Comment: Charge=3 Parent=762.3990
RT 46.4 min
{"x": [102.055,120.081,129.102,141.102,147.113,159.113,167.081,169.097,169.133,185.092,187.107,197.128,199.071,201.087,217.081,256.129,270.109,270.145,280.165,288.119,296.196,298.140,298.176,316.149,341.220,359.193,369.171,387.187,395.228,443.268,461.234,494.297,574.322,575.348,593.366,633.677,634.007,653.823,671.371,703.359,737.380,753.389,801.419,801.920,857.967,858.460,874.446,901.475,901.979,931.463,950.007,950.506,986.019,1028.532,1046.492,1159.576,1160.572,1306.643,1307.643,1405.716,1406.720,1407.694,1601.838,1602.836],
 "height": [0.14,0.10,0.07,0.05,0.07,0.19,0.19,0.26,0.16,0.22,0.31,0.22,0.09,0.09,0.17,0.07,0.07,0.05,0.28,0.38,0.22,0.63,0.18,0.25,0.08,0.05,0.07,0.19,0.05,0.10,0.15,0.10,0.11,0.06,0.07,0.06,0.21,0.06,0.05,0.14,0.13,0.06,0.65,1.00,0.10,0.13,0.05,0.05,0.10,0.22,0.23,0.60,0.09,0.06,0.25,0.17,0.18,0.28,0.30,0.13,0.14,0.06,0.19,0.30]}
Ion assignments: y1 +K (147.113); y5 (461.234); y6 +L (574.322); y7 +Y (737.380); y8 +H (874.446); y9 +G (931.463); y10 +D (1046.492); y11 +I (1159.576); y12 +F (1306.643); y12(2+) (653.823); y13 +V (1405.716); y13(2+) (703.359); y15 +PV (1601.838); y15(2+) (801.419); y16(2+) +L (857.967); y17(2+) +S (901.475); y18(2+) +P (950.007); b2 +VS (187.107); b3 +E (316.149); b4 +A (387.187); y1-H2O (129.102); b2-H2O (169.097); b3-H2O (298.140); b4-H2O (369.171); a2 (159.113); a4 (359.193); internal-PS-H2O (167.081); internal-PV-CO (169.133); internal-PS (185.092); internal-PV (197.128); internal-SE-H2O (199.071); internal-EA (201.087); internal-SE (217.081); internal-APS (256.129); internal-SEA-H2O (270.109); internal-PSL-H2O (280.165); internal-SEA (288.119); internal-PVV (296.196); internal-PSL (298.176); internal-PSLP (395.228); internal-PVVF (443.268); internal-PSLPV (494.297); internal-PSLPVV (593.366); internal-PVVFID (671.371); immonium E (102.055); immonium F (120.081); y15(2+) M+1 (801.920); y16(2+) M+1 (858.460); y11 M+1 (1160.572); y12 M+1 (1307.643); y13 M+1 (1406.720); y15 M+1 (1602.836)
ID: VSEAPSLPVVFIDGHYLGGAEK
Match probability: 0.99
Chemical formula: C105H161N25O32
Calculated monoisotopic mass: 2284.1739 Da
Precursor error: +0.5 ppm

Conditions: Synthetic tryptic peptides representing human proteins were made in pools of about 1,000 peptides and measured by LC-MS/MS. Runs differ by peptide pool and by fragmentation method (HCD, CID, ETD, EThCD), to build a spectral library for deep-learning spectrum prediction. Instrument = Orbitrap Fusion ETD; fragmentation = HCD. The peptides are synthetic standards.